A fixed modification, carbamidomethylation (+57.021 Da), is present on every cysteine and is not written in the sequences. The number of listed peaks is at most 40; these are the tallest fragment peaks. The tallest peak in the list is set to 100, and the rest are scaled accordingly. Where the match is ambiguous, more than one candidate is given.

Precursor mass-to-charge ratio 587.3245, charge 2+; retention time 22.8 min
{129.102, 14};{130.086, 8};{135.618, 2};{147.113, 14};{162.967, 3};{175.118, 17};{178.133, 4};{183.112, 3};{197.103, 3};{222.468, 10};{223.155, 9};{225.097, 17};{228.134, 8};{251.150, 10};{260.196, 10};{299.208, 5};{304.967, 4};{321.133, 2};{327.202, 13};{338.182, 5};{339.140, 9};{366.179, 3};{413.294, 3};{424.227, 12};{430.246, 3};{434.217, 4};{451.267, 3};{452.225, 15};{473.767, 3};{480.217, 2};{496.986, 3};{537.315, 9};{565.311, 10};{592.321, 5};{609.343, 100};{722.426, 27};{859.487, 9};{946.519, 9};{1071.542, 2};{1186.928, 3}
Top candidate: INSHLPSHIR
Confidence: 99%
Chemical formula: C51H84N18O14; Error: -6.0 ppm; Matched intensity: 72%; Bond coverage: 5 of 9; Order taken from the database: I1-N2, P6-I9
Assigned peaks: y1 175.118, y5 609.343, y6 722.426, y7 859.487, y7 2+ 430.246, y8 946.519, y8 2+ 473.767, b2 228.134, b4 452.225, b5 565.311, y5-NH3 592.321, b4-H2O 434.217, a4 424.227, a5 537.315, internal-SH-CO 197.103, internal-HL-CO 223.155, internal-SH 225.097, internal-HL 251.150, internal-SHL 338.182, internal-NSH 339.140

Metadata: The sample originates from Mus musculus. Sample details: material: male germ cells; fraction: fraction 4. The digest was prepared with trypsin. For these measurements the instrument was Q Exactive HF and fragmentation was done by HCD.